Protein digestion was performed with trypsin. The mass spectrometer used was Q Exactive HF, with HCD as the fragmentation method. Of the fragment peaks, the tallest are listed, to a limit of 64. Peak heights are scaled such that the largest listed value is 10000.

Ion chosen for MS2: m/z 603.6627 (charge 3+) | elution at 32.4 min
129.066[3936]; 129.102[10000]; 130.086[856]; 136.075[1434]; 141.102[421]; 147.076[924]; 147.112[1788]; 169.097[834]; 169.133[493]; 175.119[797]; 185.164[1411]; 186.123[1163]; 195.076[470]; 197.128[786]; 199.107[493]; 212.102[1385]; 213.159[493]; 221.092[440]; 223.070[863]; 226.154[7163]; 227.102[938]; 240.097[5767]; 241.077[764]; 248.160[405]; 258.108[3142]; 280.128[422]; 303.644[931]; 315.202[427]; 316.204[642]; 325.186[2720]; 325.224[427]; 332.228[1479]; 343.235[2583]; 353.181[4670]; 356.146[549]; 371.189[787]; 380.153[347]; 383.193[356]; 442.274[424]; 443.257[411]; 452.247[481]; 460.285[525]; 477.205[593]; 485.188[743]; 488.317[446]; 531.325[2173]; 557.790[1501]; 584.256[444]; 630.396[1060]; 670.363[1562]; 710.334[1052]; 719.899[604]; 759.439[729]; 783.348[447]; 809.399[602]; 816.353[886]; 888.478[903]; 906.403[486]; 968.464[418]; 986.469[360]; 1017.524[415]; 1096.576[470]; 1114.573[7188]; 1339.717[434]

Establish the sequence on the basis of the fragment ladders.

Taking the precursor at m/z 603.6627 with its charge of 3+, we get a neutral mass of 1807.966 Da.

Series: y; read from: C-terminus; start: water plus a proton (19.018):
y1 147.112: +128.094 = K
y2 332.228: +185.116 = K(+57.02)
y3 460.285: +128.057 = Q
y4 531.325: +71.040 = A
y5 630.396: +99.071 = V
y6 759.439: +129.043 = E
y7 888.478: +129.039 = E
y8 1017.524: +129.046 = E
y9 1114.573: +97.049 = P
y11 1339.717: +225.144 = maybe K + P; order not shown
What remains between the final y ion and the whole peptide (MH+)? 469.26 = a stretch of undetermined residues

b ions, from the N-terminus, starting at a proton (1.007):
b2 258.108: +257.101 = maybe A + W, or C(+57.02) + P, or E + Q; order not shown
b3 371.189: +113.081 = L/I

Between the cleavages of b 371.189 and y 1339.717, by the precursor mass: 99.07 = V

What the steps support is [257.101]LV[225.144]PEEEVAQK[+57.0215]K; they leave the rest open. L is written for L/I.

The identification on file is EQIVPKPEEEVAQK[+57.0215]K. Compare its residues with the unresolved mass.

257.101 = EQ (calculated 257.101)
225.144 = PK (calculated 225.148)
The whole peptide comes to 1807.968 Da, against 1807.966 measured.

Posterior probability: 90%
Annotated peaks: [(129.102, "y1-H2O+"), (130.086, "y1-NH3+"), (147.112, "y1+"), (169.133, "int(VP-CO)"), (185.164, "int(IV-CO)"), (197.128, "int(VP)"), (199.107, "int(PE-CO)"), (213.159, "int(IV)"), (226.154, "int(PK)"), (227.102, "int(PE)"), (240.097, "b2-H2O+"), (258.108, "b2+"), (315.202, "y2-NH3+"), (325.224, "int(VPK)"), (332.228, "y2+"), (353.181, "b3-H2O+"), (356.146, "int(PEE)"), (371.189, "b3+"), (442.274, "y3-H2O+"), (443.257, "y3-NH3+"), (452.247, "b4-H2O+"), (460.285, "y3+"), (485.188, "int(PEEE)"), (531.325, "y4+"), (557.790, "y9++"), (584.256, "int(PEEEV)"), (630.396, "y5+"), (670.363, "y11++"), (710.334, "int(PKPEEE)"), (719.899, "y12++"), (759.439, "y6+"), (888.478, "y7+"), (1017.524, "y8+"), (1114.573, "y9+"), (1339.717, "y11+")]